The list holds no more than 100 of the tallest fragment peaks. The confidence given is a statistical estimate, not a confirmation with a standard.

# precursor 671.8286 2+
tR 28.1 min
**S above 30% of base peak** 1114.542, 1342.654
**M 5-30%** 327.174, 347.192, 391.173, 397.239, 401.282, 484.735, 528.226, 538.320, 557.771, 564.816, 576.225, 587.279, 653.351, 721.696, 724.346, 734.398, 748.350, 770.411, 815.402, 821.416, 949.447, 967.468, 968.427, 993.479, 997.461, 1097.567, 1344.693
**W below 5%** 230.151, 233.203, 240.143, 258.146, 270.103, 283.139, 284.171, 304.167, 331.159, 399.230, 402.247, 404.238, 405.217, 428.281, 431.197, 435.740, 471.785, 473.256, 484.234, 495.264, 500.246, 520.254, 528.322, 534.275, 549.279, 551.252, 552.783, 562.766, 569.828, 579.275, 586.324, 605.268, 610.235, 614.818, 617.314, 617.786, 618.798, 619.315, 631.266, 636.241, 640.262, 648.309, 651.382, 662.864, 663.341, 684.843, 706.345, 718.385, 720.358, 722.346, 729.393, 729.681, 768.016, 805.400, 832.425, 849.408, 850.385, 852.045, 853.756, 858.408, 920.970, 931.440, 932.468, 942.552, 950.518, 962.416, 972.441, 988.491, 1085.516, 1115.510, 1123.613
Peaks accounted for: 347.192 is y3+, 724.346 is y6+, 967.468 is y8+, 484.234 is y8++, 1114.542 is y9+, 557.771 is y9++, 619.315 is b5+, 748.350 is b6+, 849.408 is b7+, 258.146 is y2-H2O+, 706.345 is y6-H2O+, 949.447 is y8-H2O+, 720.358 is a6+, 1342.654 is p+
Proposed sequence: DLFDKETFAEK (confidence 0.99)
Calculated mass: 1341.6452 Da
Error: -1.9 ppm
Explained intensity: 39%
Backbone bonds with an ion: 6 of 10
Protein match: Adenylosuccinate synthetase (purA, P0A7D6)
Location: 151-161
Organism: Escherichia coli
Precursor neutral mass: 1341.643 Da
Specificity: one end was not made by the enzyme

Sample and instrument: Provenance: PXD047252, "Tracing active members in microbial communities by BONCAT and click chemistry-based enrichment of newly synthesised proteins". Species in the dataset: Saccharomyces cerevisiae and Escherichia coli str. K-12 substr. W3110. Conditions of this sample: extract: newly synthesised protein eluate (amino acid-blocked streptavidin beads). Proteins were cut into peptides with trypsin. The instrument used was Bruker Daltonics timsTOF series.